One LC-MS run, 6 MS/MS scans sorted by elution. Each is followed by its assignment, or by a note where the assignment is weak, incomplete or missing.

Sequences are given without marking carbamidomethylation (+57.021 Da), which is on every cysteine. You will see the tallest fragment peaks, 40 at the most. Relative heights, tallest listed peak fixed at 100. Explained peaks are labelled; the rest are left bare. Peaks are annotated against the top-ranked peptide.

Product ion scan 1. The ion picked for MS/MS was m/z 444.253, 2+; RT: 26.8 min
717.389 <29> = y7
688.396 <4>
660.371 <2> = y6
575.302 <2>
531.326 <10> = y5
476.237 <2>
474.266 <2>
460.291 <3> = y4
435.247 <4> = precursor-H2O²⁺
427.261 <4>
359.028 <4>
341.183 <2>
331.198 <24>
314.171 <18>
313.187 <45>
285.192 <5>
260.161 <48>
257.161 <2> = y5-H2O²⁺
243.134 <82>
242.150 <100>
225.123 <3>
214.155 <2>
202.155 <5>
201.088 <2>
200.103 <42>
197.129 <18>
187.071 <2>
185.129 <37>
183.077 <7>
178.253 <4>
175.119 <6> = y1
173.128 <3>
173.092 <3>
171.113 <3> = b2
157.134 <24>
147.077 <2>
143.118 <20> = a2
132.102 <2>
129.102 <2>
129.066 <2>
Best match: GIGEATLAR, 90%
Modifications: none
Calculated monoisotopic mass: 886.4872 Da
Backbone bonds with an ion: 5 of 8

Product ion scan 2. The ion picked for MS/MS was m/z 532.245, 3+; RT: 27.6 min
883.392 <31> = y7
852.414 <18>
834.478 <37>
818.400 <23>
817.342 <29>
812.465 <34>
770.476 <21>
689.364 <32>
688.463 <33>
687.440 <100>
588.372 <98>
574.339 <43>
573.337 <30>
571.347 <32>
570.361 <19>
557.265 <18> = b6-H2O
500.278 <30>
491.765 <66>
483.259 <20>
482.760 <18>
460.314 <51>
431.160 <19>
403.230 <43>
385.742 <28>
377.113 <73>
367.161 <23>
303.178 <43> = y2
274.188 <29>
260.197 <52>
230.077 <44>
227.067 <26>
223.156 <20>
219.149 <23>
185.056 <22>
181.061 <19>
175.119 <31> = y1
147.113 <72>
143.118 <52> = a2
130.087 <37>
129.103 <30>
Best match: GLMTTAHSYTNDQR, 60%
Looks chimeric with: DNM(+15.99)VQTVIK, charge 2, m/z 532.28; its peaks: 147.113 y1 | 230.077 b2 | 260.197 y2 | 377.113 b3 | 460.314 y4 | 588.372 y5 | 687.440 y6 | 834.478 y7

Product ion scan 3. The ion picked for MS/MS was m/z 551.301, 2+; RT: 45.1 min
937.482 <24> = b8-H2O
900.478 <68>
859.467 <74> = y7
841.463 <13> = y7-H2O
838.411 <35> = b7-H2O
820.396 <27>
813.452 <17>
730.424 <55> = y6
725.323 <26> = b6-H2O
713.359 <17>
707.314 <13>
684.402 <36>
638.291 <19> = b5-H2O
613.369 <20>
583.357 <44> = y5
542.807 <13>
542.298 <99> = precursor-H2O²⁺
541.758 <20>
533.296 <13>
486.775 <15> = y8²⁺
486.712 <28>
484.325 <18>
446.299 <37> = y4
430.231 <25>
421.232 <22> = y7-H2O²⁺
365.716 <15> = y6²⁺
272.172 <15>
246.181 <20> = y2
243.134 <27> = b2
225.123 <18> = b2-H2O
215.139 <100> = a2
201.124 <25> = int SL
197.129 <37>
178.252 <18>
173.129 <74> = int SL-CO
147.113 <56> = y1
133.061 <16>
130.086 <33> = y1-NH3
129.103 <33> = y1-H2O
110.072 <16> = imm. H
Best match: ELEFHSLVK, 99%
Modifications: none
Calculated monoisotopic mass: 1100.5866 Da
Backbone bonds with an ion: 7 of 8

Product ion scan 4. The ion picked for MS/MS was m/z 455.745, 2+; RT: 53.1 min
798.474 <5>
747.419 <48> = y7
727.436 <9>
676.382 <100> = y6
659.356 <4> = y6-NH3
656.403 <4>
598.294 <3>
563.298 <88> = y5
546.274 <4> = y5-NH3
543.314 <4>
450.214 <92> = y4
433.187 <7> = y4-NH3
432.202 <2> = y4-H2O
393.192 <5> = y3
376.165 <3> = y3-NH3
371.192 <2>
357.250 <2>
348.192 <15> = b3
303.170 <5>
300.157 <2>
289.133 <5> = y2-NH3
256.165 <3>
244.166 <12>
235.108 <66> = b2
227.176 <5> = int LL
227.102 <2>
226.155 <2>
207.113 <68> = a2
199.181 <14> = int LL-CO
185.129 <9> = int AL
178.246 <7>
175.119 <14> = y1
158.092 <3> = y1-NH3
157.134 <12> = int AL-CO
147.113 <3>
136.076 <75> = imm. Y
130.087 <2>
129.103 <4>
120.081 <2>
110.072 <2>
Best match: YALLGSMR, 99%
Modifications: none
Calculated monoisotopic mass: 909.4742 Da
Backbone bonds with an ion: 6 of 7

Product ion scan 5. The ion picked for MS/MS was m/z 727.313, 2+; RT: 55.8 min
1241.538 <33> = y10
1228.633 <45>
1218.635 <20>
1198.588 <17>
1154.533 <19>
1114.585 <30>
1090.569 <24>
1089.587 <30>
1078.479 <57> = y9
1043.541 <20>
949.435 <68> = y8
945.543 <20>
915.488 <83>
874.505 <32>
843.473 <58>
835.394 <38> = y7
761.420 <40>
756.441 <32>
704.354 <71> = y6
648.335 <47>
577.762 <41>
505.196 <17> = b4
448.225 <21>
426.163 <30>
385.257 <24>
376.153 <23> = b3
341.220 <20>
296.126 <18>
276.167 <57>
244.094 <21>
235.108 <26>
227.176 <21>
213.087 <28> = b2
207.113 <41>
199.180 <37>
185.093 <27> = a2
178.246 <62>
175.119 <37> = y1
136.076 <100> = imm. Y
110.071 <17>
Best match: DPYENMGAQLCR, 99%
Modifications: only the fixed ones
Calculated monoisotopic mass: 1452.6126 Da
Backbone bonds with an ion: 6 of 11
Looks chimeric with: YAEGSALITVGDTR, charge 2, m/z 726.87; its peaks: 235.108 b2 | 276.167 y2 | 648.335 y6 | 761.420 y7 | 874.505 y8 | 945.543 y9 | 1089.587 y11 | 1218.635 y12

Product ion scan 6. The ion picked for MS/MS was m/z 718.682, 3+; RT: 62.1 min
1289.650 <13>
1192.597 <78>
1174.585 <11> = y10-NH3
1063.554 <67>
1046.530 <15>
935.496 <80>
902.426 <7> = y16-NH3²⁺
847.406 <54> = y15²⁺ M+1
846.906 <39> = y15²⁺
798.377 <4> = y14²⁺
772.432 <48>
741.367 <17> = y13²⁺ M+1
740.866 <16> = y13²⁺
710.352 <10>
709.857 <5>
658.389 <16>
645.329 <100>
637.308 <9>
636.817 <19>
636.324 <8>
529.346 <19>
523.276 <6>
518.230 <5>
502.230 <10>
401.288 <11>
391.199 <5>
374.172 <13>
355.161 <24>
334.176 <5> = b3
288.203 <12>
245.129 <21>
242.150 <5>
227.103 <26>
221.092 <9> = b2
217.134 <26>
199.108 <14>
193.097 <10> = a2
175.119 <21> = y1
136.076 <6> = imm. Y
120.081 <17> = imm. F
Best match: GYLQPDGTMTFEADRPVTR, 90%
Modifications: none
Calculated monoisotopic mass: 2153.0212 Da
Backbone bonds with an ion: 6 of 18
Looks chimeric with: FPEQYNEQLLR, charge 2, m/z 718.86; its peaks: 245.129 b2 | 288.203 y2 | 374.172 b3 | 401.288 y3 | 502.230 b4 | 529.346 y4 | 658.389 y5 | 772.432 y6 | 935.496 y7 | 1063.554 y8 | 1192.597 y9 | 1289.650 y10

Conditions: Organism(s): Moorella thermoacetica ATCC 39073. Experimental condition: strain: ATCC 39073. Proteins were proteolysed with trypsin. The fragmentation method was HCD, and the measurements were made on Orbitrap Fusion Lumos.